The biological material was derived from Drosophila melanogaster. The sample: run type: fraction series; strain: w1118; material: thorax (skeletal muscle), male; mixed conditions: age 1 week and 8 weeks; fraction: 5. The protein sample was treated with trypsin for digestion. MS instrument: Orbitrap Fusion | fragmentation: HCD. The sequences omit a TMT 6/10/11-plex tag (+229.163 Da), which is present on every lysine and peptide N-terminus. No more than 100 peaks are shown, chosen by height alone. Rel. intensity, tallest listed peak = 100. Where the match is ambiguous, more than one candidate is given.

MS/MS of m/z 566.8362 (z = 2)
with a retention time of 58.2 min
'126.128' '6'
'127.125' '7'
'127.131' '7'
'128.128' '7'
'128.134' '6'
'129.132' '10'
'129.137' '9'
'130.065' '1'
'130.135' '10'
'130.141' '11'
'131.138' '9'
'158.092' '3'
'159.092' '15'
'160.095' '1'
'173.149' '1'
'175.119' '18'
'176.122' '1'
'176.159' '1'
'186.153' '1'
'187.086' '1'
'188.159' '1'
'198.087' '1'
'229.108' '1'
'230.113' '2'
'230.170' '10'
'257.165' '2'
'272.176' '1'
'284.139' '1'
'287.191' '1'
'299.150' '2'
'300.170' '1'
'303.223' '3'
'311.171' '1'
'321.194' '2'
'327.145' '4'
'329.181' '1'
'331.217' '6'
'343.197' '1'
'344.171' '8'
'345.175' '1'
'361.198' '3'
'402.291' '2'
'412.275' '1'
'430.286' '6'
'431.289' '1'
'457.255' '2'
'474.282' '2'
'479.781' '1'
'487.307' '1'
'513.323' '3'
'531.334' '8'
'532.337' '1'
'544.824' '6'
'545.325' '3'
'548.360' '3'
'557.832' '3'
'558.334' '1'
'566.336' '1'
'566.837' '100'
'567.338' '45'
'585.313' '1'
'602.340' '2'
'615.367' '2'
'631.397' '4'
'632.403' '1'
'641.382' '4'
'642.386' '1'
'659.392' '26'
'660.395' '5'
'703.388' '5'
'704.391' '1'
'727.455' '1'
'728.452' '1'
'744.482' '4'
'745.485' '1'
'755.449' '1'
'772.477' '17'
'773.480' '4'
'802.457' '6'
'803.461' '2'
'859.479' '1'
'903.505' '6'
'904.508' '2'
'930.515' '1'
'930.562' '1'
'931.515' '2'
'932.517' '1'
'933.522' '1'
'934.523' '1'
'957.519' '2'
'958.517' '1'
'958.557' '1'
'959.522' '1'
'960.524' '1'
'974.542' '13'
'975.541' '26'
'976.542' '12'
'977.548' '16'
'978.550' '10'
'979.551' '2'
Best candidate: TVTQLWR
Estimated confidence: 99%
Molecular formula: C49[13C]4H86N13[15N]O13
Precursor error: -2.2 ppm
Share of listed intensity explained: 76%
Backbone bonds with an ion: 6 of 6
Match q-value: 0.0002
Observed mass: 1131.658 Da
Peak identities: 126.128 reporter | 127.125 reporter | 127.131 reporter | 128.128 reporter | 128.134 reporter | 129.132 reporter | 129.137 reporter | 130.135 reporter | 130.141 reporter | 131.138 reporter | 158.092 y_1-NH3 | 159.092 immonium W | 160.095 immonium W isotope | 175.119 y_1 | 176.122 y_1 isotope | 230.113 int TQ | 230.170 intact tag | 272.176 int LW-CO | 300.170 int LW | 303.223 a_1 | 311.171 int VTQ-H2O | 329.181 int VTQ | 331.217 b_1 | 343.197 int TQL | 344.171 y_2-NH3 | 345.175 y_2-NH3 isotope | 361.198 y_2 | 402.291 a_2 | 412.275 b_2-H2O | 430.286 b_2 | 431.289 b_2 isotope | 457.255 y_3-NH3 | 474.282 y_3 | 513.323 b_3-H2O | 531.334 b_3 | 532.337 b_3 isotope | 557.832 p-H2O++ | 558.334 p-H2O++ isotope | 566.837 p++ | 567.338 p++ isotope | 585.313 y_4-NH3 | 602.340 y_4 | 631.397 a_4 | 632.403 a_4 isotope | 641.382 b_4-H2O | 642.386 b_4-H2O isotope | 659.392 b_4 | 660.395 b_4 isotope | 703.388 y_5 | 704.391 y_5 isotope | 744.482 a_5 | 745.485 a_5 isotope | 755.449 b_5-NH3 | 772.477 b_5 | 773.480 b_5 isotope | 802.457 y_6 | 803.461 y_6 isotope | 930.562 a_6 | 958.557 b_6